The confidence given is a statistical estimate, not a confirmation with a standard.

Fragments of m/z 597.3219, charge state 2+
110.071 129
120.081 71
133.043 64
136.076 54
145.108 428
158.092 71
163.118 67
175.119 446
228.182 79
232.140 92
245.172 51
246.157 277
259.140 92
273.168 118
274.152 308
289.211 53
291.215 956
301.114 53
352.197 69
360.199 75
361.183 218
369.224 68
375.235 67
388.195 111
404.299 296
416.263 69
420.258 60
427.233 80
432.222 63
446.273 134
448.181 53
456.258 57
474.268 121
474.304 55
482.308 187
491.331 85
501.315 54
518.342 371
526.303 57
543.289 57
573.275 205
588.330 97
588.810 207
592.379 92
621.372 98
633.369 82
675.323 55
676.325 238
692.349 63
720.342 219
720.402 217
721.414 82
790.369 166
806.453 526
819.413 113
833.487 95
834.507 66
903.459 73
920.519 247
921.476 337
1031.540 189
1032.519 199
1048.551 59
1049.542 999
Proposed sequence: [iTRAQ4plex]-QDGQFVVTR (99%)
Theoretical neutral mass: 1192.6322 Da; Precursor error: -2.5 ppm; Explained intensity: 35%; Backbone bonds with an ion: 6 of 8; Protein: Ciliogenesis-associated TTC17-interacting protein (Catip, B9EKE5); Position in protein: 127-135; Taxon: Mus musculus; Neutral mass: 1192.629 Da; Residues whose order the peaks leave open: G3-Q4, V7-T8
Peak annotations: 120.081 [F immonium] | 145.108 [cleaved tag] | 158.092 [y1-NH3] | 175.119 [y1] | 245.172 [a1] | 259.140 [y2-NH3] | 273.168 [b1] | 301.114 [int(DGQ)] | 360.199 [a2] | 375.235 [y3] | 388.195 [b2] | 432.222 [int(GQFV)] | 448.181 [int(DGQF)] | 474.268 [int(QFVV)] | 474.304 [y4] | 573.275 [b4] | 588.810 [p-NH3 2+] | 621.372 [y5] | 692.349 [a5] | 720.342 [b5] | 806.453 [y7] | 819.413 [b6] | 921.476 [y8]

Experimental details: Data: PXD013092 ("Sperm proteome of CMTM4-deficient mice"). Derived from Mus musculus. Experimental condition: material: sperm; itraq mix: Cmtm4 knockout and wild type. The peptides result from digestion with trypsin. The mass spectrometer used for acquisition was Q Exactive.